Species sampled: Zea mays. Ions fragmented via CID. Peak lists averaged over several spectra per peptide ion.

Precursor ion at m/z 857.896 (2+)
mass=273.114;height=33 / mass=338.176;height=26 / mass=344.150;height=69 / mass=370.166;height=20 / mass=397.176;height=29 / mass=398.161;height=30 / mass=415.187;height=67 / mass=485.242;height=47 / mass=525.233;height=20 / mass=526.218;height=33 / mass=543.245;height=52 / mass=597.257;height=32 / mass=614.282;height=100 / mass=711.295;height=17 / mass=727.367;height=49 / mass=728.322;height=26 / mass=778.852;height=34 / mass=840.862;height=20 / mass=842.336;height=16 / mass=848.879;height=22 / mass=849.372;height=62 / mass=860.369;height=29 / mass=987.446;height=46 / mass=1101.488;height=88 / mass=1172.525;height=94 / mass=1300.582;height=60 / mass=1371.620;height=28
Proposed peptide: SANAAQANMELEFYR (confidence 0.99)
Mods: none | Calculated monoisotopic mass: 1713.7781 Da | Intensity explained: 94% | Order not shown by the fragments: S1-A2, M9-E10, Y14-R15
Labelled peaks:
273.114	b3
338.176	y2
344.150	b4
397.176	b5-H2O
398.161	b5-NH3
415.187	b5
485.242	y3
525.233	b6-H2O
526.218	b6-NH3
543.245	b6
597.257	b7-NH3
614.282	b7
711.295	b8-NH3
727.367	y5
728.322	b8
778.852	y13++
842.336	b9-NH3
848.879	precursor-H2O++
849.372	precursor-NH3++
987.446	y7
1101.488	b11
1172.525	y9
1300.582	y10
1371.620	y11